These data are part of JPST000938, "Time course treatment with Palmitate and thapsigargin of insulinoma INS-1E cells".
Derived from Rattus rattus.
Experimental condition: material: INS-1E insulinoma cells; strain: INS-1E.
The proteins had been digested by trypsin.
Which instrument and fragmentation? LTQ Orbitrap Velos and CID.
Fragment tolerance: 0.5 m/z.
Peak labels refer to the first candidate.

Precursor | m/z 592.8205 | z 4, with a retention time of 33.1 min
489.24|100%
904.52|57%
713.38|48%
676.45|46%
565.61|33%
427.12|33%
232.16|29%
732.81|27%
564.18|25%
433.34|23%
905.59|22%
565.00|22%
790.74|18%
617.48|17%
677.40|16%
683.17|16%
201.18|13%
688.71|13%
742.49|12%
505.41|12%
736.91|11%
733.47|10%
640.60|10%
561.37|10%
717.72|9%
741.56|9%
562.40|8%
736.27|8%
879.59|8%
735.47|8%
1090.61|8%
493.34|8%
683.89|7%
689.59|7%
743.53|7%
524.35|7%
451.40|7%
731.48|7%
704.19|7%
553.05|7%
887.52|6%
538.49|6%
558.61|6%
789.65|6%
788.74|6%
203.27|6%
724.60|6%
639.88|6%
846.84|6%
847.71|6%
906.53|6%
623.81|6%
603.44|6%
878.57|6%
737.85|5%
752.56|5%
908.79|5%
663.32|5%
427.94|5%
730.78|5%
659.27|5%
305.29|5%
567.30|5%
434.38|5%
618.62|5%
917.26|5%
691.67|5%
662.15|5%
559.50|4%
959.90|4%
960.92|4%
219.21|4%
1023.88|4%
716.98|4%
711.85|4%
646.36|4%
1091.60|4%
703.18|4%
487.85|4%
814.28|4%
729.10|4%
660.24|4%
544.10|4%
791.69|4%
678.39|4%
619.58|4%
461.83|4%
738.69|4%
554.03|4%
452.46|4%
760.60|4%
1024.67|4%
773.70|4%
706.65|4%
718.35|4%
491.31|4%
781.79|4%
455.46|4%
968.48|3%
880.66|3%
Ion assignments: y2 +GR 232.16, y6(2+) 505.41, y8(2+) +LR 639.88, y8(3+) 427.12, y10(2+) +GE 732.81, y10(3+) 489.24, y11(2+) +D 790.74, b1 +(+304.21)-Q 433.34, b2 +Q 561.37, b3 +D 676.45, b7 1090.61, b13(3+) 713.38, b5-NH3 887.52, b5 or y13(2+) 904.52, b1 13C 434.38, b3 13C 677.40, b7 13C 1091.60
Ranking:
  (+304.21)-QQDLDGELRSEK(+304.21)EGR	0.99
Mods: an iTRAQ 8-plex tag on the N-terminus and an iTRAQ 8-plex tag on K12
Formula: C84[13C]14H166N30[15N]2O35
Precursor mass error: -3.2 ppm
Intensity explained: 44%
Cleavages seen: 8 of 14
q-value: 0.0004
Source protein: Cell division cycle 5-like protein (Cdc5l, O08837)
Neutral mass: 2367.253 Da
Order not fixed by the main ion series: G6-E7, L8-R9, S10-E13, G14-R15